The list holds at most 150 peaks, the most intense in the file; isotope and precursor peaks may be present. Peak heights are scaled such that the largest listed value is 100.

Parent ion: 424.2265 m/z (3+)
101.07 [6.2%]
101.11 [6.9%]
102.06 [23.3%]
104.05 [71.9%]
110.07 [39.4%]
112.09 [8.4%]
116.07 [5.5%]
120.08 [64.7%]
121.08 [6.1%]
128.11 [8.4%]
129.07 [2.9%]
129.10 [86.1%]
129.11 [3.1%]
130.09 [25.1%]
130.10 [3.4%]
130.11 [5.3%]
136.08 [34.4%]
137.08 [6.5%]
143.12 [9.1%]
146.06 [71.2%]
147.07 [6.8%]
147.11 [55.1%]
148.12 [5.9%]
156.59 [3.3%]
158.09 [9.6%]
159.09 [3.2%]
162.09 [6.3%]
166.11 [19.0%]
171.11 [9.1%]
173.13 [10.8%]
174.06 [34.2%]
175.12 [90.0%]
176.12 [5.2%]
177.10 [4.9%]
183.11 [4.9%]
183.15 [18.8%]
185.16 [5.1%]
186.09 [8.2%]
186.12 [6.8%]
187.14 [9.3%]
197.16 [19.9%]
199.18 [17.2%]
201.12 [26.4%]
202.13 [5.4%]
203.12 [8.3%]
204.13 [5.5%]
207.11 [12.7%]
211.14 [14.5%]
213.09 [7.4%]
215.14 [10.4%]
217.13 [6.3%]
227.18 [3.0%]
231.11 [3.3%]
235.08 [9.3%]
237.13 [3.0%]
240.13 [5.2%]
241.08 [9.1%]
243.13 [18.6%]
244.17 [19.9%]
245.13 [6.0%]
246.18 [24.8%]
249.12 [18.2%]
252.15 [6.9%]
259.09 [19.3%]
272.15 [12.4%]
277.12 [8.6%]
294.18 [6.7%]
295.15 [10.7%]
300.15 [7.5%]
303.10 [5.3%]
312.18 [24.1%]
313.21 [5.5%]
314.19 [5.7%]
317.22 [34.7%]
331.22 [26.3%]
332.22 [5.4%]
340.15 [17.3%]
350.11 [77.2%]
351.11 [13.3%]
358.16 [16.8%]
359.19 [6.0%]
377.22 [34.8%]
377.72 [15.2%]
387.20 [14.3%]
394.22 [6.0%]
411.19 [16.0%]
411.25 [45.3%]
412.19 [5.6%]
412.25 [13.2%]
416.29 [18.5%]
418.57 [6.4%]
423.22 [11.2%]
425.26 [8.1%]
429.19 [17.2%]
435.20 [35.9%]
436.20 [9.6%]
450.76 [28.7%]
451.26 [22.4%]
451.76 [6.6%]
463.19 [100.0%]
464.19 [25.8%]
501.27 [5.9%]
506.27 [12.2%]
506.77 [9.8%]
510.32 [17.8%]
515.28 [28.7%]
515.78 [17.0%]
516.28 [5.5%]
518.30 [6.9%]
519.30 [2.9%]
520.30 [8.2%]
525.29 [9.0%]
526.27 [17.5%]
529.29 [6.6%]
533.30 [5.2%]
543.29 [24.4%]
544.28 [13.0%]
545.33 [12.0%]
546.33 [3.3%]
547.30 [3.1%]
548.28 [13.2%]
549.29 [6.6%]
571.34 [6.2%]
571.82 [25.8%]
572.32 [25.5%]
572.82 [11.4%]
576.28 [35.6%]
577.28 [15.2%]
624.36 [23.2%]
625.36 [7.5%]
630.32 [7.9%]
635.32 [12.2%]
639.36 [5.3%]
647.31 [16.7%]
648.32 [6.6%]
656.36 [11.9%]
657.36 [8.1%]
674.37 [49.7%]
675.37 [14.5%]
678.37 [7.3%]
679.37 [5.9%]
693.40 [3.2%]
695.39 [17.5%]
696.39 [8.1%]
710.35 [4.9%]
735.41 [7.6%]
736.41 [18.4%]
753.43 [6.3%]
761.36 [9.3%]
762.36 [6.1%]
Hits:
1. HN(-nh3)DLLANVVHR	likely, 70%
Observed mass: 1269.658 Da
Ions assigned:
  175.12 y1+
  312.18 y2+
  156.59 y2++
  411.25 y3+
  510.32 y4+
  624.36 y5+
  695.39 y6+
  235.08 b2+
  350.11 b3+
  463.19 b4+
  576.28 b5+
  647.31 b6+
  761.36 b7+
  158.09 y1-NH3+
  295.15 y2-NH3+
  394.22 y3-NH3+
  678.37 y6-NH3+
  435.20 a4+
  110.07 imm(H)
  112.09 imm(R-NH3)
  129.11 imm(R)
  176.12 y1+ 13C
  351.11 b3+ 13C
  412.25 y3+ 13C
  436.20 a4+ 13C
  464.19 b4+ 13C
  577.28 b5+ 13C
  625.36 y5+ 13C
  648.32 b6+ 13C
  679.37 y6-NH3+ 13C
  696.39 y6+ 13C
  762.36 b7+ 13C

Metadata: The sample was sourced from Drosophila melanogaster. The digestion used trypsin. MS/MS on Q Exactive, fragmentation by HCD.